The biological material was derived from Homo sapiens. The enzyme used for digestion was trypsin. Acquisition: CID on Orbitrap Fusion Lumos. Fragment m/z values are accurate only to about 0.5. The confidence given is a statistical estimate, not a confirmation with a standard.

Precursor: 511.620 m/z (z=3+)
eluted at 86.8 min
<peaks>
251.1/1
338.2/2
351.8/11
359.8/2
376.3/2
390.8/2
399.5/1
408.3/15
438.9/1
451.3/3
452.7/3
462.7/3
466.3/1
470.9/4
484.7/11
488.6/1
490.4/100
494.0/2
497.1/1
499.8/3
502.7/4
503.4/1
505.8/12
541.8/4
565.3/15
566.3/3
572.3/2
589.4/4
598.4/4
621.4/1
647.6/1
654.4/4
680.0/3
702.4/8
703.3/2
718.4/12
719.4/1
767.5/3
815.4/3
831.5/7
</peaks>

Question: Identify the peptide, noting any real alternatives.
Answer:
1) (+229.16)-LM(+15.99)VELHNLYR 99%

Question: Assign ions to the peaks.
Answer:
351.8,y5^2+
408.3,y6^2+
451.3,y3
484.7,b6^2+
490.4,b2
505.8,prec-H2O^3+
541.8,b7^2+
565.3,y4
566.3,y4 isotope
589.4,b3
598.4,b8^2+
680.0,b9^2+
702.4,y5
703.3,y5 isotope
718.4,b4
719.4,b4 isotope
815.4,y6
831.5,b5